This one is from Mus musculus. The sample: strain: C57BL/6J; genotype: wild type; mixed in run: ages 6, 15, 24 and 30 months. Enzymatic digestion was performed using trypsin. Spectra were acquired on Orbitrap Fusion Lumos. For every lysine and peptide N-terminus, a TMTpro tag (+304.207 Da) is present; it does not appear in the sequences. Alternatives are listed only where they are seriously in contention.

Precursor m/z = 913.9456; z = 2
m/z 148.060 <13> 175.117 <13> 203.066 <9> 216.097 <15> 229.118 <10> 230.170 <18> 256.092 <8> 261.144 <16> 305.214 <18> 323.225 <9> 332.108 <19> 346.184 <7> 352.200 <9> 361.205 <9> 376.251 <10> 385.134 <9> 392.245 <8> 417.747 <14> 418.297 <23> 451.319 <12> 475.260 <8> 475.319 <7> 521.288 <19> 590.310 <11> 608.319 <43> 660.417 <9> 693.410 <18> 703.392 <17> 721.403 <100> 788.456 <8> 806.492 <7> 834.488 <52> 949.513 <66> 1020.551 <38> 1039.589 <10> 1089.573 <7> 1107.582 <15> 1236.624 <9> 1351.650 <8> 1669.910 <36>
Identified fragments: y1 148.06; y2 261.14; b1 392.25; b2 521.29; b3 608.32; b4 721.40; b5 834.49; b6 949.51; b7 1020.55; b8 1107.58; b9 1236.62; b10 1351.65; b3-H2O 590.31; b4-H2O 703.39; b8-H2O 1089.57; a4 693.41; a5 806.49; int DS 203.07; int SQ 216.10; int ID 229.12; int SED 332.11; tag ion 305.21
Top candidate: SESLIDASEDSQLE
Probability: 99%
Formula: C69[13C]7H124N16[15N]2O33
Calculated monoisotopic mass: 1825.8754 Da
Backbone bonds with an ion: 12 of 13
Measured neutral mass: 1825.877 Da
Order not shown by the fragments: S11-Q12